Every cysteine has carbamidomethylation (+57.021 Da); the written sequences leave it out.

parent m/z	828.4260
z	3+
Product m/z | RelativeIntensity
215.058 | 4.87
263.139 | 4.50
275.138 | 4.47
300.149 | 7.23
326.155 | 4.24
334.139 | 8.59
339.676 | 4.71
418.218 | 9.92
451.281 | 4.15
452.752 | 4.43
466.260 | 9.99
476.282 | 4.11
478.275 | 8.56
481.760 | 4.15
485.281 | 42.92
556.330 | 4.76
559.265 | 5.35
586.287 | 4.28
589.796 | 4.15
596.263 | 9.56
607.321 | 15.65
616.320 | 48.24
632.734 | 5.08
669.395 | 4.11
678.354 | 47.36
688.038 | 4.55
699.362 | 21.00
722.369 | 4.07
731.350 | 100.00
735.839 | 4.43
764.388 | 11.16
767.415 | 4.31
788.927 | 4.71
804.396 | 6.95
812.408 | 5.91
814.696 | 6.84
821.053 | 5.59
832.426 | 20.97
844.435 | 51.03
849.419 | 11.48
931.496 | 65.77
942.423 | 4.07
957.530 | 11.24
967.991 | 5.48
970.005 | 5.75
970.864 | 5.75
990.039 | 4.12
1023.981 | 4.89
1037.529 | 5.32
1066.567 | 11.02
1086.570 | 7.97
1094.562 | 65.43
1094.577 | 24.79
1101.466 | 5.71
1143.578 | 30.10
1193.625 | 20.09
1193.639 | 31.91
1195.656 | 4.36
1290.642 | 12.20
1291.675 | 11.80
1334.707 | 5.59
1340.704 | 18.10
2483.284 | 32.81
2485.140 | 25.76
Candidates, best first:
#1 HQVLEAPGVYVFGELLDMPNVR (confident)
Modifications: none
Mass error: -4.7 ppm
Cleavages seen: 14 of 21
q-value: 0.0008
Organism: Mus musculus
Residues the ladder does not order: H1-L4, P7-G8, P19-R22
Labelled peaks: 731.350 (y6) | 931.496 (b9) | 1094.562 (b10) | 844.435 (y7) | 616.320 (y5) | 678.354 (b6) | 485.281 (y4) | 1143.578 (y10) | 699.362 (b13++) | 832.426 (b8) | 1193.625 (b11) | 1340.704 (b12) | 607.321 (b5) | 1290.642 (y11) | 957.530 (y8) | 1066.567 (a10) | 466.260 (b9++) | 334.139 (int FGE) | 478.275 (b4) | 1086.570 (y9) | 300.149 (y5-NH3++) | 339.676 (b6++) | 263.139 (int VY)

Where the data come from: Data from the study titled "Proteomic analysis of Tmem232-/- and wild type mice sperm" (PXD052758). The sample material stems from Mus musculus. Sample details: material: sperm from caudal epididymis; time: 8 weeks old; multiplexed genotypes: Tmem232 knockout and wild type. Proteolysis was carried out with trypsin. Acquisition was done on timsTOF Pro. Multiply charged fragments may be listed at their singly charged m/z, since the data were charge-deconvoluted.